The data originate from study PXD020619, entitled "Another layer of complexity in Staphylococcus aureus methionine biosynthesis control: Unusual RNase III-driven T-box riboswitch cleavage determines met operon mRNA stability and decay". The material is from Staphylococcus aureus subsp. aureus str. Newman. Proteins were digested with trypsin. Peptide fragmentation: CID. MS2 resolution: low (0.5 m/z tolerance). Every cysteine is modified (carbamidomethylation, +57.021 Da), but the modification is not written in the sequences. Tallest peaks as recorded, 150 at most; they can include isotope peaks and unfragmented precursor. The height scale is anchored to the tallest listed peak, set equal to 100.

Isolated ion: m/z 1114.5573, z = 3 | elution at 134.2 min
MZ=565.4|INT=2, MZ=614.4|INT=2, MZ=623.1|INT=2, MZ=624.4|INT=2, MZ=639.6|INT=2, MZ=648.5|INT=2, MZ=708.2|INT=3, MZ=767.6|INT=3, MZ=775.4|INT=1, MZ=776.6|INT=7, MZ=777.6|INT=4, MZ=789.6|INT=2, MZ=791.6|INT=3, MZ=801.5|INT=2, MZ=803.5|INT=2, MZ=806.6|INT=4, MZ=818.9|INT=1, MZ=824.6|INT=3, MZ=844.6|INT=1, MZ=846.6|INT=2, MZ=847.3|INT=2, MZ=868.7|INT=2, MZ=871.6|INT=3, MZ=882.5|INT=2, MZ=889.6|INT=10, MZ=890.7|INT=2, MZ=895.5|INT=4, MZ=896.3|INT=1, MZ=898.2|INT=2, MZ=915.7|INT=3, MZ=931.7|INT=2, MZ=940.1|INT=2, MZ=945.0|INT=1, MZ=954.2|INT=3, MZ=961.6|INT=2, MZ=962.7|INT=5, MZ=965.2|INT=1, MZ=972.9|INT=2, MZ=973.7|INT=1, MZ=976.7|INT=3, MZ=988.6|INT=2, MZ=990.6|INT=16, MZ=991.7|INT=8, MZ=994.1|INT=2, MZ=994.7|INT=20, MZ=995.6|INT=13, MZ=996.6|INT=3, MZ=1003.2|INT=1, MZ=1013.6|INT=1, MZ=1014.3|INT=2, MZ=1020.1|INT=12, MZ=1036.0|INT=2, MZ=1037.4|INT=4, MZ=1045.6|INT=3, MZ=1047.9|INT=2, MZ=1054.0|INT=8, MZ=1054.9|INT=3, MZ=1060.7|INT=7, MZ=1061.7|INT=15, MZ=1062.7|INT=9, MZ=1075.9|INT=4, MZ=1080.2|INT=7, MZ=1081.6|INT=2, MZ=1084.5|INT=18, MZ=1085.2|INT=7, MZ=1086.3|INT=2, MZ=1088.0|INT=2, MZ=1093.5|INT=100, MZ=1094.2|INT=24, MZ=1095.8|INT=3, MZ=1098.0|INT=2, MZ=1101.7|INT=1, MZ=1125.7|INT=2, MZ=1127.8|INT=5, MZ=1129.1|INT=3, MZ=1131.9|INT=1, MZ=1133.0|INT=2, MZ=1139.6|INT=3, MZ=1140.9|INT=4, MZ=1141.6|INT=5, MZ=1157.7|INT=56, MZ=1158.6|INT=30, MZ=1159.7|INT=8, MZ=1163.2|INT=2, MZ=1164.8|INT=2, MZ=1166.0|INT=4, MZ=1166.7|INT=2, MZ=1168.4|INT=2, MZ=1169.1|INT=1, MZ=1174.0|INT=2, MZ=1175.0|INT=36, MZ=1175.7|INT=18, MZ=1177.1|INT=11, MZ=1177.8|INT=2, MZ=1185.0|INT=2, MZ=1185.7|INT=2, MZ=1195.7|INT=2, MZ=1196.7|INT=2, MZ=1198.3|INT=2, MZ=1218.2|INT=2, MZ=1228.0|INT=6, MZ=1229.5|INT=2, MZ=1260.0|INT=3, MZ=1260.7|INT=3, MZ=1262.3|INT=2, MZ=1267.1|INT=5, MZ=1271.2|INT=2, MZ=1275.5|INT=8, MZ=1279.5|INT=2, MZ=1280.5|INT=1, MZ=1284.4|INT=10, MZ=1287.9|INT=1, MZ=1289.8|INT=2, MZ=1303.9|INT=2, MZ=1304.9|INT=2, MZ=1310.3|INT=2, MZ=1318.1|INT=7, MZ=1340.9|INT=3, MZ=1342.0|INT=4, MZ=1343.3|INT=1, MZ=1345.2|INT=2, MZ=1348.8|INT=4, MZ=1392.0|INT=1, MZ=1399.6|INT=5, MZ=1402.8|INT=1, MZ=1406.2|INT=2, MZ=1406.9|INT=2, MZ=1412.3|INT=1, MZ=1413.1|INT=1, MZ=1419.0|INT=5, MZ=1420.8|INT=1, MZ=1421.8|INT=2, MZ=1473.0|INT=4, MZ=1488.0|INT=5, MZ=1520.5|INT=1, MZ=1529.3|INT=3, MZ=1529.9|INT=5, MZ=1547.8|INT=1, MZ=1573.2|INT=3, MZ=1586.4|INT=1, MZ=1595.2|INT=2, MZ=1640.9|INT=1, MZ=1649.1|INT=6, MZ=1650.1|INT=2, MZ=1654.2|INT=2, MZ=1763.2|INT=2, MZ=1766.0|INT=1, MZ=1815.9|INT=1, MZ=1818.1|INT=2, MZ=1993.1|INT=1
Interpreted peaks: 776.6 y(6) | 889.6 y(7) | 990.6 y(8) | 1061.7 y(9) | 1649.1 y(14) | 1093.5 y(19)++ | 1175.0 y(20)++ | 624.4 b(7) | 824.6 b(9) | 895.5 b(10) | 994.7 b(11) | 1157.7 b(12) | 962.7 b(19)++ | 1020.1 b(20)++ | 1177.1 b(23)++ | 871.6 y(7)-H2O | 1529.9 y(13)-H2O | 976.7 b(11)-H2O | 1139.6 b(12)-H2O | 1275.5 b(25)-NH3++ | 1084.5 b(21)++ or y(19)-H2O++ | 777.6 y(6) isotope | 890.7 y(7) isotope | 896.3 b(10) isotope | 991.7 y(8) isotope | 995.6 b(11) isotope | 1062.7 y(9) isotope | 1158.6 b(12) isotope | 1650.1 y(14) isotope
Ranking: {"AGVHSGDSIAVYPPQTLTEDELATLEDYTIK(+8)": "about even", "AGVHSGDSIAVYPPQTLTEDEIATLEDYTIK(+8)": "about even"}
Mass alone cannot separate the I and L versions.
Precursor neutral mass: 3340.650 Da